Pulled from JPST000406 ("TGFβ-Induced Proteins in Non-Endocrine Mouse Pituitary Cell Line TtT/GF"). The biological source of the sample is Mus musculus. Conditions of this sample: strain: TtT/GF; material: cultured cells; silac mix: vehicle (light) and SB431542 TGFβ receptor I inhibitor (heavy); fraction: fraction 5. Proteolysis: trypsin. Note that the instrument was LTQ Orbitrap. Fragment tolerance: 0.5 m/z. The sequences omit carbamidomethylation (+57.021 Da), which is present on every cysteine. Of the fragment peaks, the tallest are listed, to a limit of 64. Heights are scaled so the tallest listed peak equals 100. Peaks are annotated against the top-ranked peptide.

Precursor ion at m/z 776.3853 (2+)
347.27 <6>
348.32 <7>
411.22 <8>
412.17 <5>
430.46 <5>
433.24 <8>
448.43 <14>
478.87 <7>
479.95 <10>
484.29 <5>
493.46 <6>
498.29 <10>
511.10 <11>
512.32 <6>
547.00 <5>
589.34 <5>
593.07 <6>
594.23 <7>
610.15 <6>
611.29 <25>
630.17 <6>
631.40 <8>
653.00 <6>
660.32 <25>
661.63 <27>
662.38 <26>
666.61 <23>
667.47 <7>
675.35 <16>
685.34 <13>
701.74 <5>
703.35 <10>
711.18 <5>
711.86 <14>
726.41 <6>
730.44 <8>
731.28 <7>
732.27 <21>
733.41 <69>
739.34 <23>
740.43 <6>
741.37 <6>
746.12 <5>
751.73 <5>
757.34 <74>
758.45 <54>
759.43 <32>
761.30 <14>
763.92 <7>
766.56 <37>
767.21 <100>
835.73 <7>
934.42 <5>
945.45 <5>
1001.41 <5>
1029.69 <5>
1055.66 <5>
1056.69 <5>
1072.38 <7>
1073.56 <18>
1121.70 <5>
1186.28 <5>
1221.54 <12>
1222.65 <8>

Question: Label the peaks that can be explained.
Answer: 631.40 [y5]; 945.45 [y8 +AEN]; 1073.56 [y9 +Q]; 662.38 [y11²⁺ +HI]; 711.86 [y12²⁺ +V]; 1121.70 [b10]; 348.32 [b3-H2O]; 589.34 [b5-H2O]; 660.32 [b6-H2O]; 767.21 [parent-H2O²⁺]

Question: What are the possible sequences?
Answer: EVHIQAENAEFMK(+6.02)
Probability correct: 0.99
Alternative assignments: -

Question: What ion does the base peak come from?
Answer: The ion parent-H2O²⁺ gives the peak at m/z 767.21; it corresponds to the whole peptide after loss of water.

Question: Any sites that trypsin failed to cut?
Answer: Missed sites: 0.

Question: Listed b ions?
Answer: b10.